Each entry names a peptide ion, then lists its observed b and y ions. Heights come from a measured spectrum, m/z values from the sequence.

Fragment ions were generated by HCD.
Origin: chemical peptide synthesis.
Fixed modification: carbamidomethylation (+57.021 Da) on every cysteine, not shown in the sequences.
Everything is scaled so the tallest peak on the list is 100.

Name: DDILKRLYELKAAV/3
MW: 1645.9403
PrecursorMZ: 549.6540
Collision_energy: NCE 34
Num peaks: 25
118.086 48 y1
189.123 51 y2
231.061 52 b2
260.160 6 y3
344.145 45 b3
371.216 14 b6++
388.255 12 y4
397.226 1 y7++
427.758 4 b7++
457.229 5 b4
509.290 5 b8++
531.819 22 y9++
573.811 10 b9++
595.866 68 y10++
630.353 16 b10++
652.408 100 y11++
694.401 33 b11++
708.951 23 y12++
729.919 36 b12++
741.425 1 b6
765.438 16 b13++
793.445 4 y7
1017.573 1 b8
1146.615 3 b9
1259.699 3 b10

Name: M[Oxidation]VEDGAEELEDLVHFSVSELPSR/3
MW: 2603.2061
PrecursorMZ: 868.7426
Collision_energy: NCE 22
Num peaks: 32
175.119 3 y1
247.111 100 b2
262.151 2 y2
359.204 15 y3
376.154 59 b3
472.288 11 y4
491.181 30 b4
548.202 8 b5
579.799 17 y10++
601.330 4 y5
619.239 20 b6
629.333 8 y11++
685.875 6 y12++
688.362 15 y6
743.388 10 y13++
748.282 10 b7
792.348 6 b14++
807.910 12 y14++
864.452 22 y15++
874.463 23 y8
877.324 5 b8
909.399 2 b16++
928.973 22 y16++
990.408 3 b9
993.494 25 y17++
1021.531 8 y9
1029.013 9 y18++
1057.524 26 y19++
1066.970 2 b19++
1115.037 38 y20++
1158.590 8 y10
1172.038 3 b21++

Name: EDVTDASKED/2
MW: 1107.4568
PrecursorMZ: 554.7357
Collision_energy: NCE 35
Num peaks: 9
134.045 12 y1
245.077 100 b2
344.145 7 b3
391.182 29 y3
478.214 34 y4
549.251 36 y5
664.278 35 y6
765.326 36 y7
864.395 9 y8

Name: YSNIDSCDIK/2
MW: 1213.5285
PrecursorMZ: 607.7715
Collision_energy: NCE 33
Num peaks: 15
147.113 16 y1
251.103 28 b2
260.197 32 y2
365.146 20 b3
375.224 13 y3
425.702 1 y7++
478.230 2 b4
535.254 15 y4
593.257 2 b5
622.286 55 y5
737.313 100 y6
850.398 36 y7
955.346 1 b8
964.440 48 y8
1051.472 46 y9

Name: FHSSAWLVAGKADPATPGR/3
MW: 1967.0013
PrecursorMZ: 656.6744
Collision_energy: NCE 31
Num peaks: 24
175.119 27 y1
285.135 80 b2
329.193 18 y3
357.182 9 y7++
372.167 15 b3
415.203 11 b7++
456.749 7 y9++
464.737 5 b8++
485.259 6 y10++
520.778 10 y11++
598.331 100 y6
628.333 5 b12++
685.846 8 b13++
713.358 29 y7
716.315 13 b6
784.395 26 y8
798.928 20 y16++
842.444 33 y17++
912.490 15 y9
928.468 16 b8
969.511 14 y10
999.505 10 b9
1040.548 18 y11
1139.617 10 y12

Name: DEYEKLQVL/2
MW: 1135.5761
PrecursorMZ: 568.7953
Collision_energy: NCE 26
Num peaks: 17
132.102 42 y1
231.170 38 y2
245.077 83 b2
359.229 2 y3
408.140 11 b3
446.761 15 y7++
453.714 23 b7++
472.313 3 y4
503.248 7 b8++
537.183 11 b4
600.408 18 y5
665.278 4 b5
729.451 38 y6
778.362 20 b6
892.514 84 y7
906.420 100 b7
1005.489 39 b8

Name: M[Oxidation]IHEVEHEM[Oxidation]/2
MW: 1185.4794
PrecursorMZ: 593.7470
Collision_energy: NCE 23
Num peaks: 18
166.053 50 y1
261.127 20 b2
295.096 24 y2
398.186 25 b3
432.155 16 y3
446.703 14 b7++
463.687 100 y7++
511.224 90 b8++
520.229 14 y8++
527.228 23 b4
561.197 16 y4
626.297 19 b5
660.266 16 y5
755.339 16 b6
789.308 35 y6
892.398 34 b7
926.367 76 y7
1021.441 26 b8

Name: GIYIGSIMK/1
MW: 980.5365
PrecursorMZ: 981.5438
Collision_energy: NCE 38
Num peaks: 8
147.113 51 y1
171.113 47 b2
278.153 76 y2
334.176 100 b3
391.237 9 y3
478.269 11 y4
535.291 29 y5
648.375 19 y6